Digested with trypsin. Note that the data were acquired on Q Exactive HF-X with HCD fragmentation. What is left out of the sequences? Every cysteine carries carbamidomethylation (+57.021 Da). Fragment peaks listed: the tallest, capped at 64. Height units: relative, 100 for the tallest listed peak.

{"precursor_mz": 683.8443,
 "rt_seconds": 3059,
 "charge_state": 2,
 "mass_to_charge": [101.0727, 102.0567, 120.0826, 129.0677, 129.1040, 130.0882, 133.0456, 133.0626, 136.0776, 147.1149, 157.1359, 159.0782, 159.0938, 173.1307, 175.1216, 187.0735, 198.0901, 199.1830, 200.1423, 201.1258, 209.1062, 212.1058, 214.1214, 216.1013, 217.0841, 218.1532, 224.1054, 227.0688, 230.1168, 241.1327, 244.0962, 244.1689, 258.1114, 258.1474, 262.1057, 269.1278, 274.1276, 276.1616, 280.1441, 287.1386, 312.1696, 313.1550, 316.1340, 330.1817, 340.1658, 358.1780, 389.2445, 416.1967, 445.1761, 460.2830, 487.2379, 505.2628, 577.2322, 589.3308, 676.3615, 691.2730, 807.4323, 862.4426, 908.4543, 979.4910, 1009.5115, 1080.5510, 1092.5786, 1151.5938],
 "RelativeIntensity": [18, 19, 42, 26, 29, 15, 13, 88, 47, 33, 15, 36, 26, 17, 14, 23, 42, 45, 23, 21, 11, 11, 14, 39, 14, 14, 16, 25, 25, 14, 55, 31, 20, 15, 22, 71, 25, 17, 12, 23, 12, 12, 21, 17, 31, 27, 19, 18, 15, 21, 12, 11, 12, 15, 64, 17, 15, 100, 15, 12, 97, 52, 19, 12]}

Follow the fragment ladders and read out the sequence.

The neutral mass of the precursor (m/z 683.8443, 2+) is 1365.674 Da.

y ladder from the C-terminus, baseline water + proton = 19.018:
y1 147.1149: +128.0971 = K
y2 276.1616: +129.0467 = E
y3 389.2445: +113.0829 = L/I
y4 460.2830: +71.0385 = A
y5 589.3308: +129.0478 = E
y6 676.3615: +87.0307 = S
y7 862.4426: +186.0811 = W
y8 1009.5115: +147.0689 = F
y9 1080.5510: +71.0395 = A
y10 1151.5938: +71.0428 = A
End of the y ladder to MH+: 215.09 = a gap that fits N + T, or Q + S (order open)

b ladder, starting at 1.007 for a proton, read from the N-terminus:
b(n) 129.0677: +128.0604 = a gap that fits Q, or A + G (order open)
b(n) 216.1013: +87.0336 = S
b(n) 287.1386: +71.0373 = A
b(n) 358.1780: +71.0394 = A

From these steps alone: <128.0604>SAAFWSEALEK. Read L as L or I.

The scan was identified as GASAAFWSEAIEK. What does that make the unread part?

Gap 128.0604 -> GA (128.059)
The whole peptide comes to 1365.656 Da, against 1365.674 measured.

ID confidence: high
Peak annotations: 147.1149 -> y1; 276.1616 -> y2; 389.2445 -> y3; 460.2830 -> y4; 589.3308 -> y5; 676.3615 -> y6; 862.4426 -> y7; 1009.5115 -> y8; 505.2628 -> y8++; 1080.5510 -> y9; 1151.5938 -> y10; 129.0677 -> b2; 216.1013 -> b3; 287.1386 -> b4; 358.1780 -> b5; 129.1040 -> y1-H2O; 130.0882 -> y1-NH3; 258.1474 -> y2-H2O; 198.0901 -> b3-H2O; 269.1278 -> b4-H2O; 340.1658 -> b5-H2O; 487.2379 -> b6-H2O; 101.0727 -> a2; 330.1817 -> a5; 159.0782 -> internal-AS; 212.1058 -> internal-ASA-H2O; 217.0841 -> internal-SE; 230.1168 -> internal-ASA; 102.0567 -> imm(E); 120.0826 -> imm(F); 159.0938 -> imm(W)